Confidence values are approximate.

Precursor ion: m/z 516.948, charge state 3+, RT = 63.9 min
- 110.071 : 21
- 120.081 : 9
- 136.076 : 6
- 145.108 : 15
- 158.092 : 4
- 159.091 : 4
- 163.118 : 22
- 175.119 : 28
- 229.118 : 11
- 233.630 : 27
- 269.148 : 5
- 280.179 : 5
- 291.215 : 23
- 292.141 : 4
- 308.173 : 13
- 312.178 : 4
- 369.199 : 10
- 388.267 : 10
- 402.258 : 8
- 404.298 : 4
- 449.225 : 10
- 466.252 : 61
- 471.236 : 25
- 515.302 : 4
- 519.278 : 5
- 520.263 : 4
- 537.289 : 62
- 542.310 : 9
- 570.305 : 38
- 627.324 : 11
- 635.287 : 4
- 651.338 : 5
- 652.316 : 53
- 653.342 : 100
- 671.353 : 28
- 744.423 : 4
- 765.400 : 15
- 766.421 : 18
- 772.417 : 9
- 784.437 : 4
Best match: (+144.10)-YYVTIIDAPGHR
P(correct): 0.99
Not ruled out: none
Mods: an iTRAQ 4-plex tag on the N-terminus | Elemental formula: C69[13C]3H109N18[15N]O19 | Monoisotopic mass: 1547.8218 Da | Share of listed intensity explained: 83% | Bonds covered: 11 of 11
Labelled peaks: 175.119 [y1]; 312.178 [y2]; 369.199 [y3]; 466.252 [y4]; 233.630 [y4++]; 537.289 [y5]; 269.148 [y5++]; 652.316 [y6]; 765.400 [y7]; 308.173 [b1]; 471.236 [b2]; 570.305 [b3]; 671.353 [b4]; 784.437 [b5]; 158.092 [y1-NH3]; 449.225 [y4-NH3]; 520.263 [y5-NH3]; 635.287 [y6-NH3]; 653.342 [b4-H2O]; 766.421 [b5-H2O]; 280.179 [a1]; 542.310 [a3]; 229.118 [internal ID]; 292.141 [internal PGH]; 110.071 [imm H]; 136.076 [imm Y]; 145.108 [cleaved tag]

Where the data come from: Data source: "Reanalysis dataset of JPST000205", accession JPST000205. Sampled organism(s): Homo sapiens. Protein cleavage by trypsin. Data acquired on LTQ Orbitrap Velos.